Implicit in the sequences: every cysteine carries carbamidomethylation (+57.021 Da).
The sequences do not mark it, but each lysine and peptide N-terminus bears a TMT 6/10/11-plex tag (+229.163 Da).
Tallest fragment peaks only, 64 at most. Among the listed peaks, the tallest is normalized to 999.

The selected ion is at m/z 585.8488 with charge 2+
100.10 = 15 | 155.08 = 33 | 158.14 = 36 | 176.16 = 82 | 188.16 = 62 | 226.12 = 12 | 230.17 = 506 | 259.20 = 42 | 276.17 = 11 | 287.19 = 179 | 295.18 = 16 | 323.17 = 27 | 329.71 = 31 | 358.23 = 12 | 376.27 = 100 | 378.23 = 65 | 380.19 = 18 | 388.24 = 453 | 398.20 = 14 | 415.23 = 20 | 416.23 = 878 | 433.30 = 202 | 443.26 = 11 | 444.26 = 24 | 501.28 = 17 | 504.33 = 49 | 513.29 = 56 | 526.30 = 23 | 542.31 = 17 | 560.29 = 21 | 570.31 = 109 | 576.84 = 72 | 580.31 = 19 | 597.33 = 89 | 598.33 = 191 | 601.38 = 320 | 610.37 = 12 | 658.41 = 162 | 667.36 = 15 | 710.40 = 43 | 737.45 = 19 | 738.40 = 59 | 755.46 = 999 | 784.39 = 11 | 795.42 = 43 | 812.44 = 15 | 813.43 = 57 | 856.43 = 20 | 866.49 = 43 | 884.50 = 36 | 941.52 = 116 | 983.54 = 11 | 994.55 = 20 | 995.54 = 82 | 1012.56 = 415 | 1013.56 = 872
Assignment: GEPGPAGK
Assignment confidence: almost certain
PTMs: only the fixed ones
Elemental formula: C46[13C]8H89N11[15N]2O15
Theoretical neutral mass: 1169.6810 Da
Precursor error: +1.7 ppm
Bonds covered: 7 of 7
Peak labels:
100.10 = 15 (?) | 155.08 = 33 (internal PG) | 158.14 = 36 (?) | 176.16 = 82 (?) | 188.16 = 62 (?) | 226.12 = 12 (internal GPA) | 230.17 = 506 (tag ion) | 259.20 = 42 (a1) | 276.17 = 11 (?) | 287.19 = 179 (b1) | 295.18 = 16 (?) | 323.17 = 27 (internal PGPA) | 329.71 = 31 (y5++) | 358.23 = 12 (?) | 376.27 = 100 (y1) | 378.23 = 65 (y6++) | 380.19 = 18 (internal PGPAG) | 388.24 = 453 (a2) | 398.20 = 14 (?) | 415.23 = 20 (?) | 416.23 = 878 (b2) | 433.30 = 202 (y2) | 443.26 = 11 (?) | 444.26 = 24 (?) | 501.28 = 17 (?) | 504.33 = 49 (y3) | 513.29 = 56 (b3) | 526.30 = 23 (?) | 542.31 = 17 (a4) | 560.29 = 21 (?) | 570.31 = 109 (b4) | 576.84 = 72 (p-H2O++) | 580.31 = 19 (?) | 597.33 = 89 (?) | 598.33 = 191 (?) | 601.38 = 320 (y4) | 610.37 = 12 (?) | 658.41 = 162 (y5) | 667.36 = 15 (b5) | 710.40 = 43 (a6) | 737.45 = 19 (?) | 738.40 = 59 (b6) | 755.46 = 999 (y6) | 784.39 = 11 (?) | 795.42 = 43 (b7) | 812.44 = 15 (?) | 813.43 = 57 (?) | 856.43 = 20 (?) | 866.49 = 43 (y7-H2O) | 884.50 = 36 (y7) | 941.52 = 116 (?) | 983.54 = 11 (?) | 994.55 = 20 (?) | 995.54 = 82 (?) | 1012.56 = 415 (?) | 1013.56 = 872 (?)

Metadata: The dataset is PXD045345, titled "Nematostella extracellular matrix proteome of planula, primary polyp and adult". Material from Nematostella vectensis was analysed. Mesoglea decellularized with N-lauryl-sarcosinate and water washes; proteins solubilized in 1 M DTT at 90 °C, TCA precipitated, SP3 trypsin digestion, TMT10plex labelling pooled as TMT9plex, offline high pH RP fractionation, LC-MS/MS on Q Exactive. Conditions of this sample: material: decellularized mesoglea (extracellular matrix). Proteins were proteolysed with trypsin. These spectra were measured on Q Exactive.